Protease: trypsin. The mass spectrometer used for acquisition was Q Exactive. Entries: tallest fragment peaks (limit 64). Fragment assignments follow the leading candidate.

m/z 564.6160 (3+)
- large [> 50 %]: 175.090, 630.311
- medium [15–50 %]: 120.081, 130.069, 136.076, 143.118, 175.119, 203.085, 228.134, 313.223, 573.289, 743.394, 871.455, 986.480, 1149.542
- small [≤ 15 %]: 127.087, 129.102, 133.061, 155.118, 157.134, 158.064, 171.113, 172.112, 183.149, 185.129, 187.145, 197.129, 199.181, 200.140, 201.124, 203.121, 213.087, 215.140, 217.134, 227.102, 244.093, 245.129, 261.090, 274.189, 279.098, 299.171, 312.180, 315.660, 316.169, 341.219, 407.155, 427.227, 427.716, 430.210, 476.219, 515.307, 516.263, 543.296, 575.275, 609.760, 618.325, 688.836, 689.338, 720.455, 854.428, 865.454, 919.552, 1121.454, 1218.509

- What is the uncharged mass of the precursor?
  Taking the proton mass 1.00728 off the m/z and then multiplying by 3 gives 1690.826 Da.

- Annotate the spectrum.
  175.12: y1 +R, 312.18: y2 +H, 516.26: y4 +GF, 573.29: y5 +G, 630.31: y6 +G, 315.66: y6 2+, 743.39: y7 +L, 871.46: y8 +Q, 986.48: y9 +D, 1149.54: y10 +Y, 575.28: y10 2+, 688.84: y13 2+ +GGI, 203.09: b2 +MA, 316.17: b3 +L, 430.21: b5 +GG, 543.30: b6 +I, 854.43: y8-NH3, 427.72: y8-NH3 2+, 175.09: a2, 143.12: int LG-CO, 157.13: int AL-CO, 171.11: int LG, 185.13: int AL, 228.13: int LGG, 244.09: int DQ, 279.10: int YD, 299.17: int QLG, 341.22: int LGGI, 407.16: int YDQ, 120.08: imm F, 136.08: imm Y, 689.34: y13 2+ 13C

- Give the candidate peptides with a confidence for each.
  MALGGIYDQLGGGFHR
Confidence: high, 99%

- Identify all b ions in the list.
  b2, b3, b5 and b6.

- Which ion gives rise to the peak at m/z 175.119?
  m/z 175.119 is y1: the last residue (R), charge 1+.

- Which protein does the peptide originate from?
  Spermatogenesis-associated protein 20-like TRX domain-containing protein (MXAN_5954, Q1CZT2), residues 248 to 263.